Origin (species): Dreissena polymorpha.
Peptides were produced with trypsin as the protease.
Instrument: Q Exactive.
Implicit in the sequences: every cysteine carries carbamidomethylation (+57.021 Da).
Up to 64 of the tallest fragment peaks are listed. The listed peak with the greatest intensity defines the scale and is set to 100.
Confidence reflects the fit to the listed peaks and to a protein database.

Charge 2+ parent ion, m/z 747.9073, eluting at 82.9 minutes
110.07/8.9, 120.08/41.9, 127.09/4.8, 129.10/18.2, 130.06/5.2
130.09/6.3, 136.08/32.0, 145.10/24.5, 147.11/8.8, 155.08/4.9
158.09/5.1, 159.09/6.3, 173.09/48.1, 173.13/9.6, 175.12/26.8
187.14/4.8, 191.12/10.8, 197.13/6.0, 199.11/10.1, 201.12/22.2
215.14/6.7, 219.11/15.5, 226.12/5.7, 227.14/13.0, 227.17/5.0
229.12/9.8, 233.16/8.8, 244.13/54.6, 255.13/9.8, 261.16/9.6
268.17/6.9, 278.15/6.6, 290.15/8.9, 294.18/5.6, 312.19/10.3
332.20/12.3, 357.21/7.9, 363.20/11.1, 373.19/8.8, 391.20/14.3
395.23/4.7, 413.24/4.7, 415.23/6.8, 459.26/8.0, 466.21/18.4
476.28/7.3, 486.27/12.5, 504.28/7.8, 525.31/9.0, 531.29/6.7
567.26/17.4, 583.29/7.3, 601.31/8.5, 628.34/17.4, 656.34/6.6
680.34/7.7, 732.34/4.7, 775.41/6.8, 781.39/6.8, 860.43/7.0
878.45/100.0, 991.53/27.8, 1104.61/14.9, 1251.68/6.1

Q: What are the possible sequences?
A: TAAFLLPTLTGMMK
ID confidence: 0.99
Close rivals: none close

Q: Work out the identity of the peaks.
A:
m/z 147.11: y1
m/z 278.15: y2
m/z 466.21: y4
m/z 567.26: y5
m/z 680.34: y6
m/z 781.39: y7
m/z 878.45: y8
m/z 991.53: y9
m/z 1104.61: y10
m/z 1251.68: y11
m/z 173.09: b2
m/z 244.13: b3
m/z 391.20: b4
m/z 504.28: b5
m/z 129.10: y1-H2O
m/z 130.09: y1-NH3
m/z 860.43: y8-H2O
m/z 155.08: b2-H2O
m/z 226.12: b3-H2O
m/z 373.19: b4-H2O
m/z 486.27: b5-H2O
m/z 145.10: a2
m/z 363.20: a4
m/z 476.28: a5
m/z 187.14: int TL-CO
m/z 191.12: int AF-CO
m/z 197.13: int TL-H2O
m/z 199.11: int PT
m/z 215.14: int TL
m/z 219.11: int AF
m/z 227.17: int LL
m/z 233.16: int FL-CO
m/z 261.16: int FL
m/z 290.15: int AAF
m/z 294.18: int LPT-H2O
m/z 312.19: int LPT
m/z 332.20: int AFL
m/z 413.24: int PTLT
m/z 120.08: imm. F